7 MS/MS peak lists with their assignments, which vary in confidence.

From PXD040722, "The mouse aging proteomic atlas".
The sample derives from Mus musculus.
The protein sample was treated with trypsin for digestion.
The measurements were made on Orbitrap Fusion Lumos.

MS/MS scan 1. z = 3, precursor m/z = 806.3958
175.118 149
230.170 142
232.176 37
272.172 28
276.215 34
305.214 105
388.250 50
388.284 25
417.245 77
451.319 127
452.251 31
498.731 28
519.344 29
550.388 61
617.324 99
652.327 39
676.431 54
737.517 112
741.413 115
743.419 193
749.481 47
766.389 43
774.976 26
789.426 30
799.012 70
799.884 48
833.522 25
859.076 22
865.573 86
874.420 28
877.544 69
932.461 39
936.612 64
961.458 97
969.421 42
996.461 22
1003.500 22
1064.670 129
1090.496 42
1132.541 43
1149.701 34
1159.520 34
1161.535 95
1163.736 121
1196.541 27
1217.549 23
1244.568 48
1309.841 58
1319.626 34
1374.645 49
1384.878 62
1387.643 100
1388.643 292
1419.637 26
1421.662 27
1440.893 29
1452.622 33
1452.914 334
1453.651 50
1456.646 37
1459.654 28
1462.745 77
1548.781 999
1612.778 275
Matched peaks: no assignments
First choice: no confident match

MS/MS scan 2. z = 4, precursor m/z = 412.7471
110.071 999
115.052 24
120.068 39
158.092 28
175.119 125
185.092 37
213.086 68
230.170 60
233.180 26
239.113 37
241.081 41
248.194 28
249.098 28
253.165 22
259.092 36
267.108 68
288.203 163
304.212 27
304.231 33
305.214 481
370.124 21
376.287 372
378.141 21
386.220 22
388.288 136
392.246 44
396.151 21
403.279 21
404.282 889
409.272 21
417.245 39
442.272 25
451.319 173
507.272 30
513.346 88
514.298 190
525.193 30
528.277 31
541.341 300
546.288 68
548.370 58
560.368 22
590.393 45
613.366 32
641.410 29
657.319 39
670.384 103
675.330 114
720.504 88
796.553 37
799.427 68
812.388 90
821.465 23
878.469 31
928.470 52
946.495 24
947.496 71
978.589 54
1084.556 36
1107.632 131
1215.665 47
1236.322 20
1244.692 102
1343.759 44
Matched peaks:
* 175.119 = y1+
* 288.203 = y2+
* 417.245 = y3+
* 546.288 = y4+
* 675.330 = y5+
* 812.388 = y6+
* 158.092 = y1-NH3+
* 528.277 = y4-H2O+
* 657.319 = y5-H2O+
* 378.141 = int HEE-H2O
* 396.151 = int HEE
* 525.193 = int HEEE
* 110.071 = imm H
* 305.214 = cleaved tag
First choice: [TMTpro]-K[TMTpro]VHEEEIR
Match confidence: 0.90
Intensity explained: 36%

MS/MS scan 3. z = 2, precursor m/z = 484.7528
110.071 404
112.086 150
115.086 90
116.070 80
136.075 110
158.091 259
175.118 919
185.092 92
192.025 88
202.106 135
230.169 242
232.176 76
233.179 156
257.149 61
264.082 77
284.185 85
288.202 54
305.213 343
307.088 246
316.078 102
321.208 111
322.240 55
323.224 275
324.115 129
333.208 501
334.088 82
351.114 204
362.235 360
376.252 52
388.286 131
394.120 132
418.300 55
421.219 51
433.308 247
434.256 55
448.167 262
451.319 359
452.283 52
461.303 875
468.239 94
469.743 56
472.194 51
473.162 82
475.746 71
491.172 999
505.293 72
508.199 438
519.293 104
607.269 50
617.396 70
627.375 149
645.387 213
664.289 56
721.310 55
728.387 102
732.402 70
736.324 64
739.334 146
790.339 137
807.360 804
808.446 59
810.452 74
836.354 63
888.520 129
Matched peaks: no assignments
First choice: unknown

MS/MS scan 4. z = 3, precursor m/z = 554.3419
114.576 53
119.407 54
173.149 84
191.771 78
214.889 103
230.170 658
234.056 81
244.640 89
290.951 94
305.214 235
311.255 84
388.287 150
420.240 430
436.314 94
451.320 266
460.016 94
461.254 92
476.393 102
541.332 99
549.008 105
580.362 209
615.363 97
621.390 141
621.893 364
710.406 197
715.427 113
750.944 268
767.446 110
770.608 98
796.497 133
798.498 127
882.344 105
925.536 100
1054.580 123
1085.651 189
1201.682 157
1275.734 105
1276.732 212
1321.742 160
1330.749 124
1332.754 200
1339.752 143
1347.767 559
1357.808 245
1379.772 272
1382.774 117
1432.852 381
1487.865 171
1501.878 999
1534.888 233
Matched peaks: no assignments
First choice: unknown

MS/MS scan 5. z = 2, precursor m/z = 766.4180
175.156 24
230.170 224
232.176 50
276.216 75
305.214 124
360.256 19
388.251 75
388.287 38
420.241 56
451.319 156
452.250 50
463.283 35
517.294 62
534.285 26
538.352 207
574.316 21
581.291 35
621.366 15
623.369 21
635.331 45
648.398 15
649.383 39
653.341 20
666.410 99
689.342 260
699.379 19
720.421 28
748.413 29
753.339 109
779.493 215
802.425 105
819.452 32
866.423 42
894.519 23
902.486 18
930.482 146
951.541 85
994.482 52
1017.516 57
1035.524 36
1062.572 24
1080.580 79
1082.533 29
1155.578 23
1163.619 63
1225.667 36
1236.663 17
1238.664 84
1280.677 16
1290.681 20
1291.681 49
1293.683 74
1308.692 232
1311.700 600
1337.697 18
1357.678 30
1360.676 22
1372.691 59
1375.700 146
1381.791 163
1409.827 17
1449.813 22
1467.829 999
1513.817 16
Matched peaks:
* 451.319 = y1+
* 538.352 = y2+
* 894.519 = y5+
* 1080.580 = y7+
* 452.250 = b1+
* 994.482 = b6+
* 1062.572 = y7-H2O+
* 574.316 = b3-CH4SO+
* 930.482 = b6-CH4SO+
* 1017.516 = b7-CH4SO+
* 305.214 = cleaved tag
First choice: [TMTpro]-M[Oxidation]GEENISK[TMTpro]
Match confidence: 0.50
Could also be: [TMTpro]-M[Oxidation]EGENISK[TMTpro] - 0.10; anything else - 0.40
Two adjacent residues could be the other way round.

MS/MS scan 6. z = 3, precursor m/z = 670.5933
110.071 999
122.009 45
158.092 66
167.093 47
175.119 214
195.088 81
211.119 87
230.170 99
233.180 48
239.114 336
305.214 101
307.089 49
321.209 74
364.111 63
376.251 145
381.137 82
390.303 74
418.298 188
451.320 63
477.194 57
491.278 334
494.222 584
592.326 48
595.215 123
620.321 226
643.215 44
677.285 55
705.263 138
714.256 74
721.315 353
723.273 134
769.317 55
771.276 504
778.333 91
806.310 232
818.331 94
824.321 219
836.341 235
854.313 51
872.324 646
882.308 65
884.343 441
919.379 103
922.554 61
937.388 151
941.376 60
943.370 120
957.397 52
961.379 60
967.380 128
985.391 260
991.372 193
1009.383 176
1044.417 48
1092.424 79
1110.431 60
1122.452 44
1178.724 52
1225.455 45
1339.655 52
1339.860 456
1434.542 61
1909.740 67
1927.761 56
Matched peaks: no assignments
First choice: no peptide assigned

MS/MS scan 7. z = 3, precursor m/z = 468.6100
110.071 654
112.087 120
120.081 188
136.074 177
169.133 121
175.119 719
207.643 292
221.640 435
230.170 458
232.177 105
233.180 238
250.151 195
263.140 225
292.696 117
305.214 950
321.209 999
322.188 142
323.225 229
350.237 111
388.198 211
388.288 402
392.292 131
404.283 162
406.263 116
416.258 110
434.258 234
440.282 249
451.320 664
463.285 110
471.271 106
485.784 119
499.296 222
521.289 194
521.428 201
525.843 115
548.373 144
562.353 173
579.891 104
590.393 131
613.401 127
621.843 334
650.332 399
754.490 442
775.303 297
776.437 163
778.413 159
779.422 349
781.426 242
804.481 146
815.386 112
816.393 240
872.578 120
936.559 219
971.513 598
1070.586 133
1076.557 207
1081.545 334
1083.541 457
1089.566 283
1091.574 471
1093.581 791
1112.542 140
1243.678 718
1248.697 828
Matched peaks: no assignments
First choice: no reliable match